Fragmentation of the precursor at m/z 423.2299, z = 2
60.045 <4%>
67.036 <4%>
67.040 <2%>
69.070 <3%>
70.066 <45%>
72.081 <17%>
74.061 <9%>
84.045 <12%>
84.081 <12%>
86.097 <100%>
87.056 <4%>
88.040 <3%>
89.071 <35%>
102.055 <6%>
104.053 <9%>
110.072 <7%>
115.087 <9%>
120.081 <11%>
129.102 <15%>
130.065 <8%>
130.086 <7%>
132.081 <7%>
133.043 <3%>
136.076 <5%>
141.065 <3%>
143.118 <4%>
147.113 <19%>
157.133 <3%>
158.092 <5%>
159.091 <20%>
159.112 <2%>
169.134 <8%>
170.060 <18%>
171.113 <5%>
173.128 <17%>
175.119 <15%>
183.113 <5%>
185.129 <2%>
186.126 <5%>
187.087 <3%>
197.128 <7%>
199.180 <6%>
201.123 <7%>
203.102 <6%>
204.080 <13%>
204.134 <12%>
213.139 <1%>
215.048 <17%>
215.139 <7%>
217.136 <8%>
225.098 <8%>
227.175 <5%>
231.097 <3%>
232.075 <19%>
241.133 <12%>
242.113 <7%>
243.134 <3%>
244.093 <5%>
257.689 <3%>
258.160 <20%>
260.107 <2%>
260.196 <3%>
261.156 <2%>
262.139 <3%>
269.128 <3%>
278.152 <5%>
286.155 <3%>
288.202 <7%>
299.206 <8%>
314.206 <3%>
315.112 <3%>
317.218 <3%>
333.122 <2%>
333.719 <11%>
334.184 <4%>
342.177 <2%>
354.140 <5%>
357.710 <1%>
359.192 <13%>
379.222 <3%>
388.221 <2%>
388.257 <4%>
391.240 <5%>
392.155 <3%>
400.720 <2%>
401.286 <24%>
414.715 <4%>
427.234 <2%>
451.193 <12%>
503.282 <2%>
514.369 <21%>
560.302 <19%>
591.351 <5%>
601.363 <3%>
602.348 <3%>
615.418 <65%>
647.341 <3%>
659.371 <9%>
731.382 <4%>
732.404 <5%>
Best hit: WVGDALGK (almost certain, 99%)
Mods: none
Elemental formula: C39H60N10O11
Theoretical neutral mass: 844.4443 Da
Precursor error: +1.1 ppm
Bonds covered: 7 of 7
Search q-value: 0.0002
From protein: Chloride channel protein (NEZAVI_LOCUS5206, A0A9P0EGQ2)
Organism: Nezara viridula
Neutral mass: 844.445 Da
Peak annotations:
86.10: immonium L/I
159.09: immonium W
258.16: a2
560.30: y6
147.11: y1
72.08: immonium V
129.10: y1-H2O
204.13: y2
84.08: immonium K-NH3
659.37: y7
299.21: y3-H2O
130.09: y1-NH3
244.09: internal GDA
388.26: y4
414.72: p-NH3^2
88.04: immonium D
317.22: y3
286.16: b2
503.28: y5

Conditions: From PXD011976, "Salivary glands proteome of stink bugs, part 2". The biological source of the sample is Nezara viridula. Enzyme: trypsin. The spectra were recorded on Q Exactive Plus.